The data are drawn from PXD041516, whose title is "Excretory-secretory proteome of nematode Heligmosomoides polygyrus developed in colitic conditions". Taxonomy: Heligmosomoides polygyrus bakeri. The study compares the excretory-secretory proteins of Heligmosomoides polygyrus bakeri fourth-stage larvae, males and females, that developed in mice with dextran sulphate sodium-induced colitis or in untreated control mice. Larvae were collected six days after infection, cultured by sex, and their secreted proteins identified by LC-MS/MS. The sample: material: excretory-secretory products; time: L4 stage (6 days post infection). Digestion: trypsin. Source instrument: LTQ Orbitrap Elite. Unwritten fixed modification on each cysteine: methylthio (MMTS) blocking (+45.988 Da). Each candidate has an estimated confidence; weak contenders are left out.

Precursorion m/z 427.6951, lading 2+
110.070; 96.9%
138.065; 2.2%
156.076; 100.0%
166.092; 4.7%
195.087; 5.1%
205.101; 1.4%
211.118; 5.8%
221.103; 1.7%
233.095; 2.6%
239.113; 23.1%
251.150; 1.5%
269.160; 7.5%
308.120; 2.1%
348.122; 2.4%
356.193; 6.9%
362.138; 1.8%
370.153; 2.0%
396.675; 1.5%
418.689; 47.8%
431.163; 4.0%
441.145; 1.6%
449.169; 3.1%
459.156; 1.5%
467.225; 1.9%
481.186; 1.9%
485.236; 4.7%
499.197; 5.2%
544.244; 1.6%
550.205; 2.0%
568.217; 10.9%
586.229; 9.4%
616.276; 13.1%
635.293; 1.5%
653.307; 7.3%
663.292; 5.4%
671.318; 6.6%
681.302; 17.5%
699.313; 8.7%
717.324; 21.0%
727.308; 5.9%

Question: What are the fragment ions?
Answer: 156.076 [y1 +H], 269.160 [y2 +L], 356.193 [y3 +S], 485.236 [y4 +E], 616.276 [y5 +M], 717.324 [y6 +T], 239.113 [b2 +HT], 370.153 [b3 +M], 499.197 [b4 +E], 586.229 [b5 +S], 699.313 [b6 +L], 138.065 [y1-18], 251.150 [y2-18], 467.225 [y4-18], 221.103 [b2-18], 481.186 [b4-18], 568.217 [b5-18], 681.302 [b6-18], 211.118 [a2], 671.318 [a6], 418.689 [parent-18^2+], 205.101 [int TM-28], 233.095 [int TM], 348.122 [int MES], 362.138 [int TME], 449.169 [int TMES], 110.070 [imm(H)]

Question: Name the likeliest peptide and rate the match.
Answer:
1. HTMESLH 99%

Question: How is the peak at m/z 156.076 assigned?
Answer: m/z 156.076 is assigned as y1, that is, the last residue (H), charge 1+.